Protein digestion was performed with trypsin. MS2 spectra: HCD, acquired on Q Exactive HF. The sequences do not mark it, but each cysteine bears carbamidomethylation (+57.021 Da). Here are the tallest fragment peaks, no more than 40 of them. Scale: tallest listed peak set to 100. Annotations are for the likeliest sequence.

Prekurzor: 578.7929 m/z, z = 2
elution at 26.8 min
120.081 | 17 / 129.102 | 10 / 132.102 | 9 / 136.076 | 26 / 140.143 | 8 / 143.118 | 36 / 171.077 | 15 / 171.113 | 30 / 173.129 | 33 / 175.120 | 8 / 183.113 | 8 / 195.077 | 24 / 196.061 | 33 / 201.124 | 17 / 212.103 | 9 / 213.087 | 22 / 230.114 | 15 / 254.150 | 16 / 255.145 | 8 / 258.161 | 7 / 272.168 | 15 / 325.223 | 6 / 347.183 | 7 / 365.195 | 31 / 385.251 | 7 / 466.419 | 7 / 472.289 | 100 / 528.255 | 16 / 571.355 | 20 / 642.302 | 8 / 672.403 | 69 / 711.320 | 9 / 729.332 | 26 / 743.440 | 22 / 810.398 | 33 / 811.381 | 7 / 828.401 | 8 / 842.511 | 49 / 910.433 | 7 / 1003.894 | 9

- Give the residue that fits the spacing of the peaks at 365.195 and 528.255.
  It works out to 163.060, which fits tyrosine (Y) (residue mass 163.063).

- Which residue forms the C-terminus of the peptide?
  P, proline.

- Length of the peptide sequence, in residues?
  Its length is 10 residues.

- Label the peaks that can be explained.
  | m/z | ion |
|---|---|
| 230.11 | y2 |
| 365.20 | b3 |
| 528.26 | b4 |
| 642.30 | b5 |
| 729.33 | b6 |
| 828.40 | b7 |
| 212.10 | y2-H2O |
| 213.09 | y2-NH3 |
| 347.18 | b3-H2O |
| 711.32 | b6-H2O |
| 810.40 | b7-H2O |
| 811.38 | b7-NH3 |
| 136.08 | imm(Y) |

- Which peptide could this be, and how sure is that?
  NIHYNSVVNP, 99%

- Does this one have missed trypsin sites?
  Missed sites: 0.

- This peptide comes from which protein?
  OTU domain-containing protein 5 (OTUD5, Q96G74), residues 332 to 341.

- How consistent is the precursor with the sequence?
  m/z (calc) = 578.7909; error = +3.4 ppm.

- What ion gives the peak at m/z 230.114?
  The peak at m/z 230.114 is assigned to y2, which represents the last 2 residues (NP), charge 1+.